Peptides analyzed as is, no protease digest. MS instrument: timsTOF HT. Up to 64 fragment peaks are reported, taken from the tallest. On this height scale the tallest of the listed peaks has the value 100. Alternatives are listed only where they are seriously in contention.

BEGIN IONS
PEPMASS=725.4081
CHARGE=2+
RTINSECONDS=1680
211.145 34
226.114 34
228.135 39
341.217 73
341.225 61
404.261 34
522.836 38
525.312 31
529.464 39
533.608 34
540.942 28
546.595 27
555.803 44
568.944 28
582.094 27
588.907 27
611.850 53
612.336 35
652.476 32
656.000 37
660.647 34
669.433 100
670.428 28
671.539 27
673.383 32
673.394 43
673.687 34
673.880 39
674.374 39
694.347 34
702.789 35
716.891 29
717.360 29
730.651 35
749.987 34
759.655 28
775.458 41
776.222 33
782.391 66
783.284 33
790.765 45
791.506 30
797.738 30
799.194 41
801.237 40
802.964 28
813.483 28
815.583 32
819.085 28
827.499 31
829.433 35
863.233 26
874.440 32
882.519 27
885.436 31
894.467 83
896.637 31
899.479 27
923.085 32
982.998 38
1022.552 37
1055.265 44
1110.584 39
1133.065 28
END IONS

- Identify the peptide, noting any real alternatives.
  NLISKLSAKFGGQS, 0.99

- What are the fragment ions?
  669.43 = b6+, 894.47 = y9+, 341.22 = b3+, 611.85 = y12++, 228.14 = b2+, 1022.55 = y10+, 694.35 = y7+, 827.50 = b8+, 716.89 = p-NH3++

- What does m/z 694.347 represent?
  The signal at m/z 694.347 corresponds to y7+, namely the last 7 residues (AKFGGQS), charge 1+.

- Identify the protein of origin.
  Hsc70-interacting protein (St13, Q99L47), residues 358 to 371.

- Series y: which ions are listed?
  y7, y9, y10 and y12.